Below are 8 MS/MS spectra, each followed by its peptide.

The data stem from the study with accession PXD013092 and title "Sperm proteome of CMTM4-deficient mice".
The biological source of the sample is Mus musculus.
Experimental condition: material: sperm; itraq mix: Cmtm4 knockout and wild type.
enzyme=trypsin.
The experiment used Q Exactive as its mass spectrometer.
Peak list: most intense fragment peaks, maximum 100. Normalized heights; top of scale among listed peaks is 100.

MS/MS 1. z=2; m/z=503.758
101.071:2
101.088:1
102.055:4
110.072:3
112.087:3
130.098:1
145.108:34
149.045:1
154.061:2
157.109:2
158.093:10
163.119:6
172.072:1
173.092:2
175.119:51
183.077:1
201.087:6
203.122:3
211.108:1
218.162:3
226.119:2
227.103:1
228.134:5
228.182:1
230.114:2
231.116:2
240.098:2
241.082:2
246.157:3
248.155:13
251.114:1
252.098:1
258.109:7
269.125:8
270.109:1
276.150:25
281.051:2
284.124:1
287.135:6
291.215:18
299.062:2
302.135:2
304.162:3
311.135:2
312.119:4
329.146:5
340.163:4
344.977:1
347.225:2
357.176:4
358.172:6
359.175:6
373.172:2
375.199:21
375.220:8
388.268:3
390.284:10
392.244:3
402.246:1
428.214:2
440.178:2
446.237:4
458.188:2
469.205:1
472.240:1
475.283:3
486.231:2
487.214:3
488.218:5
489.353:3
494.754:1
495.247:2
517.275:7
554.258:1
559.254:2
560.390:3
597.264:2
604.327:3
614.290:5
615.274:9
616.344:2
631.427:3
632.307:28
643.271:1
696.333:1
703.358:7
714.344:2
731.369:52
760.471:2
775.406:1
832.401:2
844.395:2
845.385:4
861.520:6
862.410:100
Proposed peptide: (+144.10)-MVQEAER
Confidence: very strong
Intensity explained: 52%; Residues whose order the peaks leave open: Q3-E4
Marked peaks: 175.119 [y1 +R]; 304.162 [y2 +E]; 375.199 [y3 +A]; 731.369 [y6 +VQE]; 276.150 [b1 +(+144.10)-M]; 375.220 [b2 +V]; 703.358 [b5 +QEA]; 832.401 [b6 +E]; 157.109 [y1-H2O]; 158.093 [y1-NH3]; 287.135 [y2-NH3]; 358.172 [y3-NH3]; 486.231 [y4-H2O]; 487.214 [y4-NH3]; 614.290 [y5-H2O]; 615.274 [y5-NH3]; 714.344 [y6-NH3]; 248.155 [a1]; 347.225 [a2]; 475.283 [a3]; 494.754 [precursor-H2O^2]; 495.247 [precursor-NH3^2]; 173.092 [int(EA-CO)]; 183.077 [int(EA-H2O)]; 201.087 [int(EA)]; 228.134 [int(VQ)]; 230.114 [int(QE-CO)]; 240.098 [int(QE-H2O)]; 258.109 [int(QE)]; 311.135 [int(QEA-H2O)]; 329.146 [int(QEA)]; 357.176 [int(VQE)]; 428.214 [int(VQEA)]; 458.188 [int(QEAE)]; 101.071 [imm(Q)]; 102.055 [imm(E)]; 112.087 [imm(R-NH3)]; 145.108 [cleaved tag]

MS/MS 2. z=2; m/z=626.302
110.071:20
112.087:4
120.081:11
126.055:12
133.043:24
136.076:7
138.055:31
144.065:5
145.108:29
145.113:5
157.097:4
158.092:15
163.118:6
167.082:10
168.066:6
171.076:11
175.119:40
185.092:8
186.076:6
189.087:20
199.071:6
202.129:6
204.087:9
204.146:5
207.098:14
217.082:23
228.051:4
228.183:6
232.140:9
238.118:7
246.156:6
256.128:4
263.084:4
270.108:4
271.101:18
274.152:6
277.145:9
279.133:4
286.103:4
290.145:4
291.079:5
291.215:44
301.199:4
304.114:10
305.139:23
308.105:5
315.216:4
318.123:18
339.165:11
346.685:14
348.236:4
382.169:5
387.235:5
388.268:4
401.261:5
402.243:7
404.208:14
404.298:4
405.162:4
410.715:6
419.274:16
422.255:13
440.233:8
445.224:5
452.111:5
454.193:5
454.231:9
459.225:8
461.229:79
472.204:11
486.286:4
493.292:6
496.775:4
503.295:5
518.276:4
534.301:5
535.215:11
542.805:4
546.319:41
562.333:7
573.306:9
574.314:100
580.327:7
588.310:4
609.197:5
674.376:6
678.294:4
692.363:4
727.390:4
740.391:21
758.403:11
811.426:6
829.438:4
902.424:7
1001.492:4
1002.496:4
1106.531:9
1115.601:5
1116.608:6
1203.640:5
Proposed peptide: (+144.10)-C(+57.02)VGLPSATDTS
Confidence: very strong
Intensity explained: 40%; Source protein: Thioredoxin-related transmembrane protein 1 (Tmx1, Q8VBT0); Residues whose order the peaks leave open: P5-S6, T8-D9, T10-S11
Marked peaks: 207.098 [y2 +TS]; 678.294 [y7]; 305.139 [b1 +(+144.10)-C(+57.02)]; 404.208 [b2 +V]; 461.229 [b3 +G]; 574.314 [b4 +L]; 758.403 [b6 +PS]; 829.438 [b7 +A]; 189.087 [y2-H2O]; 304.114 [y3-H2O]; 405.162 [y4-H2O]; 740.391 [b6-H2O]; 811.426 [b7-H2O]; 277.145 [a1]; 546.319 [a4]; 238.118 [int(PSA-H2O)]; 256.128 [int(PSA)]; 472.204 [int(PSATD)]; 133.043 [imm(C(cam))]; 145.108 [cleaved tag]

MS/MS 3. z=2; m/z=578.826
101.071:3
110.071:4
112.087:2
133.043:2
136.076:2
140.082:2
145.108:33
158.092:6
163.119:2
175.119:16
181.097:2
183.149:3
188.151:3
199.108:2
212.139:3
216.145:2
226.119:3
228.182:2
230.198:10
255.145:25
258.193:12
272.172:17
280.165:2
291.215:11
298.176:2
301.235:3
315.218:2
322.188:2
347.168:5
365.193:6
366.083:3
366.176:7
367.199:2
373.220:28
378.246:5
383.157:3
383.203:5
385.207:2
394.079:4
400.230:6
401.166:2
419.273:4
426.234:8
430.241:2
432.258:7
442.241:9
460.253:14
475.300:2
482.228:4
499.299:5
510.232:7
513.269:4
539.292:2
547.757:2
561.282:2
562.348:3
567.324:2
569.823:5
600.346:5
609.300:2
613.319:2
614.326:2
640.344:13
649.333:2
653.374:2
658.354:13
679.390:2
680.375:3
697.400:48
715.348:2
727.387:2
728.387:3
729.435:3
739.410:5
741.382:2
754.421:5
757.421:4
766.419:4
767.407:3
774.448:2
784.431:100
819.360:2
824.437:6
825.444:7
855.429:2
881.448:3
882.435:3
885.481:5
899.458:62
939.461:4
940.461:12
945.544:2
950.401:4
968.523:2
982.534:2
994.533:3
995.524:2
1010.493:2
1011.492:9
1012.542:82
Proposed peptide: (+144.10)-LDSPTVQPR
Confidence: very strong
Intensity explained: 64%; Source protein: Actin-like 11 (Actl11, Q9D5V1); Residues whose order the peaks leave open: none
Marked peaks: 175.119 [y1 +R]; 272.172 [y2 +P]; 400.230 [y3 +Q]; 499.299 [y4 +V]; 600.346 [y5 +T]; 697.400 [y6 +P]; 784.431 [y7 +S]; 899.458 [y8 +D]; 258.193 [b1 +(+144.10)-L]; 373.220 [b2 +D]; 460.253 [b3 +S]; 658.354 [b5 +PT]; 757.421 [b6 +V]; 885.481 [b7 +Q]; 982.534 [b8 +P]; 158.092 [y1-NH3]; 255.145 [y2-NH3]; 383.203 [y3-NH3]; 679.390 [y6-H2O]; 680.375 [y6-NH3]; 766.419 [y7-H2O]; 767.407 [y7-NH3]; 881.448 [y8-H2O]; 882.435 [y8-NH3]; 442.241 [b3-H2O]; 539.292 [b4-H2O]; 640.344 [b5-H2O]; 739.410 [b6-H2O]; 230.198 [a1]; 432.258 [a3]; 569.823 [precursor-H2O^2]; 181.097 [int(PT-H2O)]; 199.108 [int(PT)]; 226.119 [int(QP)]; 280.165 [int(PTV-H2O)]; 298.176 [int(PTV)]; 385.207 [int(SPTV)]; 401.166 [int(DSPT)]; 426.234 [int(PTVQ)]; 101.071 [imm(Q)]; 112.087 [imm(R-NH3)]; 145.108 [cleaved tag]

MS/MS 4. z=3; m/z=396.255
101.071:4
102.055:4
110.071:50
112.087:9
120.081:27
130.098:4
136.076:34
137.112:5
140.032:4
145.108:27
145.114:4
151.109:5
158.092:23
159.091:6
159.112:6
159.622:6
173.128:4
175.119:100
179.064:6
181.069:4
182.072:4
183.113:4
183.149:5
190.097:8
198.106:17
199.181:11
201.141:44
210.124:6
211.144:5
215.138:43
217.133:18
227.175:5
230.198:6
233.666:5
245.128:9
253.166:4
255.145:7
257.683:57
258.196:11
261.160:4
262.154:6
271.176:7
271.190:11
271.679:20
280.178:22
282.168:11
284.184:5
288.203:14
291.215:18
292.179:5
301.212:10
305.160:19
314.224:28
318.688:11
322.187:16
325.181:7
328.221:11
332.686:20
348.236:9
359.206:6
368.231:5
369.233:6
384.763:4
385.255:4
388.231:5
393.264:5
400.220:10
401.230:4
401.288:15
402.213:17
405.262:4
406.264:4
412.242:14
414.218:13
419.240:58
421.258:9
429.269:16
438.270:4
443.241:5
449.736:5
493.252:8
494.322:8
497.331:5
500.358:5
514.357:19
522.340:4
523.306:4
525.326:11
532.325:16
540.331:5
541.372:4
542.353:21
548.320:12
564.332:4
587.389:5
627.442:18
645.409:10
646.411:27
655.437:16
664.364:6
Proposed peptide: (+144.10)-RQILLPFR
Confidence: very strong
Intensity explained: 42%; Residues whose order the peaks leave open: none
Marked peaks: 175.119 [y1 +R]; 322.187 [y2 +F]; 419.240 [y3 +P]; 210.124 [y3^2]; 532.325 [y4 +L]; 645.409 [y5 +L]; 301.212 [b1 +(+144.10)-R]; 151.109 [b1^2]; 429.269 [b2 +Q]; 215.138 [b2^2]; 542.353 [b3 +I]; 271.679 [b3^2]; 655.437 [b4 +L]; 328.221 [b4^2]; 384.763 [b5^2 +L]; 158.092 [y1-NH3]; 305.160 [y2-NH3]; 401.230 [y3-H2O]; 402.213 [y3-NH3]; 412.242 [b2-NH3]; 525.326 [b3-NH3]; 514.357 [a3]; 627.442 [a4]; 101.071 [imm(Q)]; 112.087 [imm(R-NH3)]; 120.081 [imm(F)]; 145.108 [cleaved tag]

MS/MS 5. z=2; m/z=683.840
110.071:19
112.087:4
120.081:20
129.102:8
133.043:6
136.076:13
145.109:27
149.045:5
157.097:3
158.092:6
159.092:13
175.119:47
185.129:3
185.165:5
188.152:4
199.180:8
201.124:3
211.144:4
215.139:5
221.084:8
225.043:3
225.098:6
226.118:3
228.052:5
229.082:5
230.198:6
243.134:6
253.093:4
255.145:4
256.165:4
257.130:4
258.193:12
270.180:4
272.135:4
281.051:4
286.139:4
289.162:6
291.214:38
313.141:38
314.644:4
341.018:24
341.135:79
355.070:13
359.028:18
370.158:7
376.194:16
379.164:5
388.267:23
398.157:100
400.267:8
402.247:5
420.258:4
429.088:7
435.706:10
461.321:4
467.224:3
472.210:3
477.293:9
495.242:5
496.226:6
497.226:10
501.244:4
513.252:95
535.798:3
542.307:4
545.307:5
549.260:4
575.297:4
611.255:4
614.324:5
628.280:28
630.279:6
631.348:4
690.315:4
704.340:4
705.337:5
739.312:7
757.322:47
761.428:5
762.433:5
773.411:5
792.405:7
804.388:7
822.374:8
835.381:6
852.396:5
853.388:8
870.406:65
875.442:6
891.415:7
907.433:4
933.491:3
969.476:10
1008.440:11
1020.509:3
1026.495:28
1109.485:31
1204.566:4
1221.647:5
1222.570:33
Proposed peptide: (+144.10)-LTGEC(+57.02)LGWMR
Confidence: strong
Intensity explained: 17%; Source protein: Desmoplakin (Dsp, E9Q557); Residues whose order the peaks leave open: G3-E4, W8-M9
Marked peaks: 175.119 [y1 +R]; 549.260 [y4 +GWM]; 822.374 [y6 +C(+57.02)L]; 1008.440 [y8 +GE]; 1109.485 [y9 +T]; 258.193 [b1 +(+144.10)-L]; 545.307 [b4 +TGE]; 705.337 [b5 +C(+57.02)]; 875.442 [b7 +LG]; 158.092 [y1-NH3]; 230.198 [a1]; 388.267 [a3]; 112.087 [imm(R-NH3)]; 133.043 [imm(C(cam))]; 159.092 [imm(W)]; 145.109 [cleaved tag]

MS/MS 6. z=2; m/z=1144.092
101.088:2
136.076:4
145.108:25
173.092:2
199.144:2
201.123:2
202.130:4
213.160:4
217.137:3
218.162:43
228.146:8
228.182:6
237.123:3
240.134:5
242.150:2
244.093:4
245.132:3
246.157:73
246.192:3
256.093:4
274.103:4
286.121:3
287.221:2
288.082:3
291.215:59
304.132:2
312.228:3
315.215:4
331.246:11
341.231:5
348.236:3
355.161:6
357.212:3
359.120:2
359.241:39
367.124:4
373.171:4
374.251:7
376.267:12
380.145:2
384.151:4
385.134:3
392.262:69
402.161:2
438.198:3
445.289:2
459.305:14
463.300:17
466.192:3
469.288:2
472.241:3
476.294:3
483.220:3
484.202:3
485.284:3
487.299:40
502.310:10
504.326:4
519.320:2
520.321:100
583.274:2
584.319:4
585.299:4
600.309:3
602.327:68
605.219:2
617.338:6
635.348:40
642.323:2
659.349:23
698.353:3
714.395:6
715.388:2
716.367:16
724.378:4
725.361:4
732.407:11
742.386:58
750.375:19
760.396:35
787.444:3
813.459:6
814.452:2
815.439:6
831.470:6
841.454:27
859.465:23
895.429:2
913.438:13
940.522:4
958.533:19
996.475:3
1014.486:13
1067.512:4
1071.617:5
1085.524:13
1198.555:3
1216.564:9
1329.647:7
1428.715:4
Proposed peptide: (+144.10)-TIQDGTVVLMATYDDGATK(+144.10)
Confidence: very strong
Intensity explained: 86%; Source protein: Protein FAM3C (Fam3c, Q91VU0); Residues whose order the peaks leave open: none
Marked peaks: 291.215 [y1 +K(+144.10)]; 392.262 [y2 +T]; 463.300 [y3 +A]; 520.321 [y4 +G]; 635.348 [y5 +D]; 750.375 [y6 +D]; 913.438 [y7 +Y]; 1014.486 [y8 +T]; 1085.524 [y9 +A]; 1216.564 [y10 +M]; 1329.647 [y11 +L]; 1428.715 [y12 +V]; 246.157 [b1 +(+144.10)-T]; 359.241 [b2 +I]; 487.299 [b3 +Q]; 602.327 [b4 +D]; 659.349 [b5 +G]; 760.396 [b6 +T]; 859.465 [b7 +V]; 958.533 [b8 +V]; 1071.617 [b9 +L]; 374.251 [y2-H2O]; 445.289 [y3-H2O]; 502.310 [y4-H2O]; 617.338 [y5-H2O]; 895.429 [y7-H2O]; 996.475 [y8-H2O]; 1067.512 [y9-H2O]; 1198.555 [y10-H2O]; 341.231 [b2-H2O]; 469.288 [b3-H2O]; 584.319 [b4-H2O]; 585.299 [b4-NH3]; 642.323 [b5-NH3]; 742.386 [b6-H2O]; 841.454 [b7-H2O]; 940.522 [b8-H2O]; 218.162 [a1]; 331.246 [a2]; 459.305 [a3]; 831.470 [a7]; 173.092 [int(AT)]; 199.144 [int(VV)]; 201.123 [int(TV)]; 213.160 [int(VL)]; 217.137 [int(LM-CO)]; 242.150 [int(IQ)]; 244.093 [int(QD)]; 245.132 [int(LM)]; 256.093 [int(DGT-H2O)]; 274.103 [int(DGT)]; 286.121 [int(MAT-H2O)]; 288.082 [int(DDG)]; 304.132 [int(MAT)]; 312.228 [int(VVL)]; 357.212 [int(GTVV)]; 359.120 [int(DDGA)]; 373.171 [int(DGTV)]; 380.145 [int(TYD)]; 402.161 [int(QDGT)]; 136.076 [imm(Y)]; 145.108 [cleaved tag]

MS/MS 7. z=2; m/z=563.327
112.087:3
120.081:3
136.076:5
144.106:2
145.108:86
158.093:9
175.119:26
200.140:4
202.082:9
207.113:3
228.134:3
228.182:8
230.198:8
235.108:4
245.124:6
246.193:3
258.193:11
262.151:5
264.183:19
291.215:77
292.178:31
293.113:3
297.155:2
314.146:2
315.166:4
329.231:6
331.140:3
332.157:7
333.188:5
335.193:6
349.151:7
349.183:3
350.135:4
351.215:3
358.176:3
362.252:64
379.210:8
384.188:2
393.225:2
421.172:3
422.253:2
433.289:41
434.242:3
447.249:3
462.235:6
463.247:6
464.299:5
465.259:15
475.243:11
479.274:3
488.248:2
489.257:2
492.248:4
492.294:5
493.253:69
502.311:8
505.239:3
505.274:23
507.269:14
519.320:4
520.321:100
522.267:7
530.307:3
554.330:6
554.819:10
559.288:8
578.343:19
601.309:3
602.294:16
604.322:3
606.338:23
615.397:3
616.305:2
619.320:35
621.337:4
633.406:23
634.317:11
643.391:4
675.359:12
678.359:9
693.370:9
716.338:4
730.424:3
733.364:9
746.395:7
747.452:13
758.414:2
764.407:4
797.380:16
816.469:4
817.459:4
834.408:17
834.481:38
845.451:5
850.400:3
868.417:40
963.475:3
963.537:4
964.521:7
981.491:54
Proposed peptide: (+144.10)-FSNISAAK(+144.10)
Confidence: very strong
Intensity explained: 59%; Source protein: T-complex protein 1 subunit delta (Cct4, P80315); Residues whose order the peaks leave open: none
Marked peaks: 291.215 [y1 +K(+144.10)]; 362.252 [y2 +A]; 433.289 [y3 +A]; 520.321 [y4 +S]; 633.406 [y5 +I]; 747.452 [y6 +N]; 834.481 [y7 +S]; 292.178 [b1 +(+144.10)-F]; 379.210 [b2 +S]; 493.253 [b3 +N]; 606.338 [b4 +I]; 693.370 [b5 +S]; 764.407 [b6 +A]; 502.311 [y4-H2O]; 615.397 [y5-H2O]; 730.424 [y6-NH3]; 816.469 [y7-H2O]; 817.459 [y7-NH3]; 475.243 [b3-H2O]; 675.359 [b5-H2O]; 746.395 [b6-H2O]; 264.183 [a1]; 351.215 [a2]; 465.259 [a3]; 578.343 [a4]; 554.330 [precursor-H2O^2]; 554.819 [precursor-NH3^2]; 200.140 [int(NI-CO)]; 202.082 [int(SN)]; 228.134 [int(NI)]; 297.155 [int(SNI-H2O)]; 315.166 [int(SNI)]; 120.081 [imm(F)]; 145.108 [cleaved tag]

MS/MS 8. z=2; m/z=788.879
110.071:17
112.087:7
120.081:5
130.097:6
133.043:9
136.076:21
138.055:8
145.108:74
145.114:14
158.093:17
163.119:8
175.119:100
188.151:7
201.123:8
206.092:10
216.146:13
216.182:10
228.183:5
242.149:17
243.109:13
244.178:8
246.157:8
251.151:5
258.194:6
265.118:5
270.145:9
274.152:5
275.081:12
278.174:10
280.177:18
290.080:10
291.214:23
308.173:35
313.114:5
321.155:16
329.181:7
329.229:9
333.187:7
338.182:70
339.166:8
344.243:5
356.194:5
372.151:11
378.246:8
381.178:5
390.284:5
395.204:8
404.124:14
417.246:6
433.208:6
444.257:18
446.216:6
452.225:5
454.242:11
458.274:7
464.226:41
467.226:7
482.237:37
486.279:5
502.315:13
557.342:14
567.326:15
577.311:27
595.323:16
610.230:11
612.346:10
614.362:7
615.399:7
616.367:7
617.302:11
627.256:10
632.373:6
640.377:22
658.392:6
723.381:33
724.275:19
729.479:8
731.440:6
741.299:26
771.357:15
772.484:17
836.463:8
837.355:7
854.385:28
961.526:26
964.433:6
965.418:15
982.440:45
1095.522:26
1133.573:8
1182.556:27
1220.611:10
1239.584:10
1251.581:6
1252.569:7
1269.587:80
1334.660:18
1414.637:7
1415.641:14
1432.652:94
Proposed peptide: (+144.10)-YSSLQLNC(+57.02)EYR
Confidence: very strong
Intensity explained: 60%; Source protein: Fibronectin type-III domain-containing protein 3A (Fndc3a, Q8BX90); Residues whose order the peaks leave open: none
Marked peaks: 175.119 [y1 +R]; 338.182 [y2 +Y]; 467.226 [y3 +E]; 627.256 [y4 +C(+57.02)]; 741.299 [y5 +N]; 854.385 [y6 +L]; 982.440 [y7 +Q]; 1095.522 [y8 +L]; 1182.556 [y9 +S]; 1269.587 [y10 +S]; 308.173 [b1 +(+144.10)-Y]; 395.204 [b2 +S]; 482.237 [b3 +S]; 595.323 [b4 +L]; 723.381 [b5 +Q]; 836.463 [b6 +L]; 1239.584 [b9 +NC(+57.02)E]; 158.093 [y1-NH3]; 321.155 [y2-NH3]; 610.230 [y4-NH3]; 724.275 [y5-NH3]; 837.355 [y6-NH3]; 964.433 [y7-H2O]; 965.418 [y7-NH3]; 1251.581 [y10-H2O]; 1252.569 [y10-NH3]; 464.226 [b3-H2O]; 577.311 [b4-H2O]; 280.177 [a1]; 454.242 [a3]; 567.326 [a4]; 201.123 [int(SL)]; 242.149 [int(LQ)]; 275.081 [int(NC(+57.02))]; 290.080 [int(C(+57.02)E)]; 329.181 [int(SLQ)]; 356.194 [int(QLN)]; 404.124 [int(NC(+57.02)E)]; 112.087 [imm(R-NH3)]; 133.043 [imm(C(cam))]; 136.076 [imm(Y)]; 145.108 [cleaved tag]